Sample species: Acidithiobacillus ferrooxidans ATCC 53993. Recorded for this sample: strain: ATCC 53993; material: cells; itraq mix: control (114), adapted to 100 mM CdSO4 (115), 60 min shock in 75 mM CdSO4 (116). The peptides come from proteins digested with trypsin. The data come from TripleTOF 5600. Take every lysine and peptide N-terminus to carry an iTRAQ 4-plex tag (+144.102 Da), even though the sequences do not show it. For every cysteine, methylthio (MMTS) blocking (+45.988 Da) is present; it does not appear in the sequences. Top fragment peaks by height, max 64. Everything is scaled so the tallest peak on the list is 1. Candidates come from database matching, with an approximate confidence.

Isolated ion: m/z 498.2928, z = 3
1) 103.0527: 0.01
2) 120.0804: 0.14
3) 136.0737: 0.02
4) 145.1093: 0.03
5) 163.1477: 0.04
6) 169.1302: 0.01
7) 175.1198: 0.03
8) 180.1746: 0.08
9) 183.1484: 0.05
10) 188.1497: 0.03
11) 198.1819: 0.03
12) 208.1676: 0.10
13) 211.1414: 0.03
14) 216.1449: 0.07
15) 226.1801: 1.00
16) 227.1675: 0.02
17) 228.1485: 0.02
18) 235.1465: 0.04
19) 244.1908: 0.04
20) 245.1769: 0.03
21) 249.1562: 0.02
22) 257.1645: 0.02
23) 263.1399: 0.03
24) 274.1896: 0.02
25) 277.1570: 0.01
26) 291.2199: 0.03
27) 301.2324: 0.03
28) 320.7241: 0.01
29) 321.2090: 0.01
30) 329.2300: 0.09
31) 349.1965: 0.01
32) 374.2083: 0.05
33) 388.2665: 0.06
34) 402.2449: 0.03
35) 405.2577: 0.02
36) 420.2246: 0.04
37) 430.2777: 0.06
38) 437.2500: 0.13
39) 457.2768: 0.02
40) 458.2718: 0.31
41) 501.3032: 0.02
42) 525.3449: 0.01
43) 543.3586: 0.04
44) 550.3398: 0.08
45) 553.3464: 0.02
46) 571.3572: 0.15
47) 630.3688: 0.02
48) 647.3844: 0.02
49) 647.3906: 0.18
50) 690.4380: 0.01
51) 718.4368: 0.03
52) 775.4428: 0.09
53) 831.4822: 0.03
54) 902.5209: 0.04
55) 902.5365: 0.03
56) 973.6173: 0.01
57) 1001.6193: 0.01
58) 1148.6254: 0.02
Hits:
#1 ALELFGAPIYVR: confident, 99%
Modifications: only the fixed ones
Error: -0.4 ppm
Intensity explained: 48%
Cleavages seen: 11 of 11
From protein: 4-hydroxy-3-methylbut-2-enyl diphosphate reductase (ispH, B5ERJ7)
Protein's organism: Acidithiobacillus ferrooxidans
Precursor neutral mass: 1491.857 Da
What each peak is: 175.1198 (y1 +R); 274.1896 (y2 +V); 437.2500 (y3 +Y); 550.3398 (y4 +I); 647.3906 (y5 +P); 216.1449 (b1 +A); 329.2300 (b2 +L); 458.2718 (b3 +E); 571.3572 (b4 +L); 718.4368 (b5 +F); 775.4428 (b6 +G); 257.1645 (y2-NH3); 420.2246 (y3-NH3); 630.3688 (y5-NH3); 553.3464 (b4-H2O); 188.1497 (a1); 301.2324 (a2); 430.2777 (a3); 543.3586 (a4); 235.1465 (internal-YV-CO); 263.1399 (internal-YV); 277.1570 (internal-IY); 374.2083 (internal-PIY); 120.0804 (imm F); 136.0737 (imm Y); 145.1093 (intact tag)